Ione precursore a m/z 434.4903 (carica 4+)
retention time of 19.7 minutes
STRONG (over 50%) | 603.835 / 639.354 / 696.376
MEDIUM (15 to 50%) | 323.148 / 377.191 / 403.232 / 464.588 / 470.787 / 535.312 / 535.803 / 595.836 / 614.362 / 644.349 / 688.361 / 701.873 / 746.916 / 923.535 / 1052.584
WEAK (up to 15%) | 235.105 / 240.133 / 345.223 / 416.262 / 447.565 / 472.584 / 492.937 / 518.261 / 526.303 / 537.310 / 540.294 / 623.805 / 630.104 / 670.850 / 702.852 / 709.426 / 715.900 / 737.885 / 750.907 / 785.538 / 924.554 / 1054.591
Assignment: IMVNAHEAVRPTGIAR (fairly confident, 90%)
Molecular formula: C74H127N25O21S | Matched intensity: 53% | Backbone bonds with an ion: 7 of 15 | Neutral mass: 1733.932 Da
Annotated peaks:
323.148 → internal NAH
416.262 → y4
464.588 → y13+++
470.787 → y9++
526.303 → y10-H2O++
535.312 → y10++
603.835 → y11++
614.362 → y6
639.354 → y12++
696.376 → y13++
923.535 → y9-NH3
1052.584 → y10-NH3

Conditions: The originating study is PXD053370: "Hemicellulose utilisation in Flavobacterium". Source species: Flavobacterium sp. F52. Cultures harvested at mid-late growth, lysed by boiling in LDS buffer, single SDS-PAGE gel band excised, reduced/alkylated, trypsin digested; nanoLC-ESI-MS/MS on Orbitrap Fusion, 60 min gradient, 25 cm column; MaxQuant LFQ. The sample: material: whole cells; medium: minimal A medium with glucose. Protein cleavage by trypsin. The spectra were recorded on Orbitrap Fusion.